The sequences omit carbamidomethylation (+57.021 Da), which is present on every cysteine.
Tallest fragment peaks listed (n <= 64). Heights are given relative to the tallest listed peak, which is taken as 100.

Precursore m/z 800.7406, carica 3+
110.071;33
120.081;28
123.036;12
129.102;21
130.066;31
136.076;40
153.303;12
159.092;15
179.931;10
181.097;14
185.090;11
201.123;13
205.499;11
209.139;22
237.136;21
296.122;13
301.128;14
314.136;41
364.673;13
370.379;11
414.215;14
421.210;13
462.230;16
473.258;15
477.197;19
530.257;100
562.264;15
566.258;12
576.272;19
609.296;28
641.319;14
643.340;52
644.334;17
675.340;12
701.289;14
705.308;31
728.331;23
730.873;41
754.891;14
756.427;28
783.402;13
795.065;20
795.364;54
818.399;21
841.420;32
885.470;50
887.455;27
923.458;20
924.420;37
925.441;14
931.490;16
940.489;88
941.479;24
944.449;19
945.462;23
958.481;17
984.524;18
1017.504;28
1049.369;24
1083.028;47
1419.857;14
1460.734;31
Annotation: 530.257 is y5; 643.340 is y6; 756.427 is y7; 885.470 is y8; 984.524 is y9; 1460.734 is y13; 730.873 is y13(2+); 414.215 is b4; 728.331 is b7; 364.673 is b7(2+); 841.420 is b8; 421.210 is b8(2+); 940.489 is b9; 129.102 is y1-H2O; 923.458 is b9-NH3; 462.230 is b9-NH3(2+); 795.065 is parent-NH3(3+); 314.136 is int(PTD); 477.197 is int(PTDY); 705.308 is int(PTDYVE); 136.076 is immonium Y
Candidate sequences:
1. NNKGEQGLVPTDYVEILPNDGK | probable, 90%
Elemental formula: C104H166N28O37; Matched intensity: 47%; Bond coverage: 9 of 21; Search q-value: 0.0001; Measured neutral mass: 2399.200 Da

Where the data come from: In terms of species, the sample is from Mus musculus. Enzyme used for proteolysis: trypsin. Fragment spectra were generated by HCD and measured on Orbitrap Exploris 480.